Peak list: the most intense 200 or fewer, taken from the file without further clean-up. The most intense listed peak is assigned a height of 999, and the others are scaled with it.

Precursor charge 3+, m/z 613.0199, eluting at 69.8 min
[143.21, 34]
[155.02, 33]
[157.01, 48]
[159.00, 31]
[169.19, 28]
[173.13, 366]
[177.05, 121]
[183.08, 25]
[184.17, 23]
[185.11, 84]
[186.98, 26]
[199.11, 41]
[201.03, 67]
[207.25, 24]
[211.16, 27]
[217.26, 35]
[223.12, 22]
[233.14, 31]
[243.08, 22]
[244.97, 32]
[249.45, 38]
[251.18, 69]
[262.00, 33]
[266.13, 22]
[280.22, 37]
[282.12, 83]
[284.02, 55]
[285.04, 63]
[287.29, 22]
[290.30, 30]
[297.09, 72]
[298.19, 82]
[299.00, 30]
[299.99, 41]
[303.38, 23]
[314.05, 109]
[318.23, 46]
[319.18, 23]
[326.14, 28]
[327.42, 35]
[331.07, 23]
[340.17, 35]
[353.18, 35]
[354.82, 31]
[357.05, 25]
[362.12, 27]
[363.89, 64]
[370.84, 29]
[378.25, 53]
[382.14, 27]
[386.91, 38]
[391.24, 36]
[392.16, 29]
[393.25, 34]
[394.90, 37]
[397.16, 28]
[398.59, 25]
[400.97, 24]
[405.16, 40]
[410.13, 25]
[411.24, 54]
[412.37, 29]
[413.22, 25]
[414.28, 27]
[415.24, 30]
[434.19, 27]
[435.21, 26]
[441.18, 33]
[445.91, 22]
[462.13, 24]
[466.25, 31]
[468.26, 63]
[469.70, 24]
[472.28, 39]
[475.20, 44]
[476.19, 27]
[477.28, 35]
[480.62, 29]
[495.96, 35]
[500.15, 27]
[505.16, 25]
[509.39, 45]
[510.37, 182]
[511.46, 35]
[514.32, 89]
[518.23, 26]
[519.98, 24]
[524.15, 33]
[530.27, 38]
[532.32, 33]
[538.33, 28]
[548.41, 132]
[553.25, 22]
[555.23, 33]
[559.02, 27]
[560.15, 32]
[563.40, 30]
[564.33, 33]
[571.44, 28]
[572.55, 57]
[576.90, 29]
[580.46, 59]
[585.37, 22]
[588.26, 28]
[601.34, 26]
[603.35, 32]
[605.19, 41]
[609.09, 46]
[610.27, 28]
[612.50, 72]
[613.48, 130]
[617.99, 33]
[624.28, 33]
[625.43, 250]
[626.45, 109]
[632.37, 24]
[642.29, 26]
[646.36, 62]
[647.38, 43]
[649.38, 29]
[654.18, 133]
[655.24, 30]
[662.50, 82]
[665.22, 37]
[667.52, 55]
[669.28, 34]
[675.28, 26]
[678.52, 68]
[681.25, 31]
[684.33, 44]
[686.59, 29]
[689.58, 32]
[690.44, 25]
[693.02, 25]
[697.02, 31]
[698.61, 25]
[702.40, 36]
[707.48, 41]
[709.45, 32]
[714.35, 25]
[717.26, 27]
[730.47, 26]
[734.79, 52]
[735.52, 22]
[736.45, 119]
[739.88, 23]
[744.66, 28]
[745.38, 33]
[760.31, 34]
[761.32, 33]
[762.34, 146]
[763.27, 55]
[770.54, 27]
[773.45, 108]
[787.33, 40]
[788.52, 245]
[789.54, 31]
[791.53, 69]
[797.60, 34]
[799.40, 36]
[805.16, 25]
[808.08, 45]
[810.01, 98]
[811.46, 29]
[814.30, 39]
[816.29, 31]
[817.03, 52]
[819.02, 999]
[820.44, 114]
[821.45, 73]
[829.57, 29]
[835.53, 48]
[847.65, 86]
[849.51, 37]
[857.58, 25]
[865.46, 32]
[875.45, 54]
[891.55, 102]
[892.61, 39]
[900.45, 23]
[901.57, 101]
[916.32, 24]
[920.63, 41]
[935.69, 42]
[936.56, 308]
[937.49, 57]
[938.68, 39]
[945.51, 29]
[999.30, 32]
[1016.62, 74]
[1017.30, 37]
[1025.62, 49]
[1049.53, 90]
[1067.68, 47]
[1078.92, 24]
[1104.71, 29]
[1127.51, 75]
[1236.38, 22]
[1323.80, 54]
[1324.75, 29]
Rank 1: TVFR[Label:13C(6)15N(4)]PPLDIYDVLIR[Label:13C(6)15N(4)]
Certainty: firm
Alternatives: nothing close
Elemental formula: C74[13C]12H137N13[15N]8O22 | Calculated mass: 1836.0412 Da | Matched intensity: 33% | Cleavages seen: 9 of 14 | Protein: Nucleolar protein 6 (NOL6, Q9H6R4) | Location: 999-1013 | Neutral mass: 1836.038 Da | Order taken from the database: T1-V2, F3-R4, P5-L7, V12-L13
Fragment assignments: 173.13: a2; 185.11: y1; 298.19: y2; 510.37: y4; 511.46: y4 13C; 514.32: b4; 625.43: y5; 626.45: y5 13C; 662.50: y11²⁺; 736.45: y12-H2O²⁺; 788.52: y6; 789.54: y6 13C; 810.01: y13-H2O²⁺; 819.02: y13²⁺; 901.57: y7; 936.56: b8; 937.49: b8 13C; 1016.62: y8; 1049.53: b9; 1323.80: y11; 1324.75: y11 13C

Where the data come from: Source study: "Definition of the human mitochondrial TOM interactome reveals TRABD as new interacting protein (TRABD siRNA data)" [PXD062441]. The sample comes from Homo sapiens. Sample conditions: strain: HEK293 Flp-In T-REx; material: whole cell lysate; medium: SILAC DMEM high glucose with 10% dialyzed FBS; time: 72 h after siRNA transfection; silac mix: TRABD siRNA versus non-targeting siRNA. Cleaved with trypsin. The peptide ions were fragmented by HCD; the mass spectrometer was Orbitrap Ascend. The fragment scans are low resolution (about ±0.5 m/z).